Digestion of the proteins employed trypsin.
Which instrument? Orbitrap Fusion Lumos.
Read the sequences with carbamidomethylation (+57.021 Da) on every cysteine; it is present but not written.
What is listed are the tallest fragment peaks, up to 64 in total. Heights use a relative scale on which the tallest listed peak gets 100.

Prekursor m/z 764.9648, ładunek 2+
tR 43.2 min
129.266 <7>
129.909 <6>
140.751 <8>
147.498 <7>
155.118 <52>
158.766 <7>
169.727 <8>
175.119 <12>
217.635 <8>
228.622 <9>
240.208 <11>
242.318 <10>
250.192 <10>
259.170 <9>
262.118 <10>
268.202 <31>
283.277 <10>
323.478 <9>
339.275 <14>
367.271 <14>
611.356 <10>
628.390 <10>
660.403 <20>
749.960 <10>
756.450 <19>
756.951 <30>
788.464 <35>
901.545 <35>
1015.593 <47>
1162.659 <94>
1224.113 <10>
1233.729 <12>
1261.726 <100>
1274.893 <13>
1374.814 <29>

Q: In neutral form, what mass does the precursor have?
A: 1527.915 Da [(m/z − 1.00728) × 2].

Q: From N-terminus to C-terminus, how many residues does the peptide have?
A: Residue count: 13.

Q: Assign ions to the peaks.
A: 175.119 is y(1), 660.403 is y(6), 788.464 is y(7), 901.545 is y(8), 1015.593 is y(9), 1162.659 is y(10), 1261.726 is y(11), 1374.814 is y(12), 155.118 is b(1), 268.202 is b(2), 367.271 is b(3), 628.390 is b(5), 250.192 is b(2)-H2O, 611.356 is b(5)-NH3, 240.208 is a(2), 339.275 is a(3), 756.450 is prec-NH3++, 262.118 is internal FN, 756.951 is prec-NH3++ 13C

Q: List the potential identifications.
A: [Delta:H(2)C(2)]-KLVFNLQTLGTIR
Match probability: 90%

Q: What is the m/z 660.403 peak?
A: m/z 660.403 = y(6); the last 6 residues (TLGTIR), charge 1+.